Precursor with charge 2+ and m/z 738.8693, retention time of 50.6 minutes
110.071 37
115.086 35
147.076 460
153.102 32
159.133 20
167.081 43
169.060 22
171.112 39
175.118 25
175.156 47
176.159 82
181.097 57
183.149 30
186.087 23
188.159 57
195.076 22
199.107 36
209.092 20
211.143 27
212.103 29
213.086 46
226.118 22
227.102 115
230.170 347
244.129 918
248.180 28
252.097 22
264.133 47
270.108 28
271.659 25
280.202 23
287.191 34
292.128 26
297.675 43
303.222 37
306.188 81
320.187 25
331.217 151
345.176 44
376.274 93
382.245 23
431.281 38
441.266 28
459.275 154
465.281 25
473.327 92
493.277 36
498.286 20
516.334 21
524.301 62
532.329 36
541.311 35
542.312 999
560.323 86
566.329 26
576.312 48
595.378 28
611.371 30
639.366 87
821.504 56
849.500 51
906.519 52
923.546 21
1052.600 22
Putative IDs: {"(tmt)-TQT(ph)PPLGQTPQ": "leaning", "(tmt)-TQTPPLGQT(ph)PQ": "doubtful"}
What each peak is under the best match: 147.076 = y1 | 244.129 = y2 | 345.176 = y3 | 331.217 = b1 | 459.275 = b2 | 226.118 = y2-H2O | 227.102 = y2-NH3 | 441.266 = b2-H2O | 542.312 = b3-H3PO4 | 639.366 = b4-H3PO4 | 849.500 = b6-H3PO4 | 906.519 = b7-H3PO4 | 303.222 = a1 | 431.281 = a2 | 171.112 = LG internal | 181.097 = TP-H2O internal | 183.149 = PL-CO internal | 186.087 = GQ internal | 199.107 = TP internal | 211.143 = PL internal | 493.277 = PPLGQ internal | 230.170 = cleaved tag

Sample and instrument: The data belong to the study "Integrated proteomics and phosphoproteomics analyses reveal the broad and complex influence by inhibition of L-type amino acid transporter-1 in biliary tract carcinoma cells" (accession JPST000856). Biological source: Homo sapiens. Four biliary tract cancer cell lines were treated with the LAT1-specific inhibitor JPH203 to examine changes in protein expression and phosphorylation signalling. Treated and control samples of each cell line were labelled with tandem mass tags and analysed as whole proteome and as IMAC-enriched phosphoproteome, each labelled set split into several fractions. Experimental condition: strain: KKU-100; material: biliary tract cancer cells; extract: IMAC phosphopeptide enrichment. The peptides result from digestion with trypsin. Spectra from Q Exactive.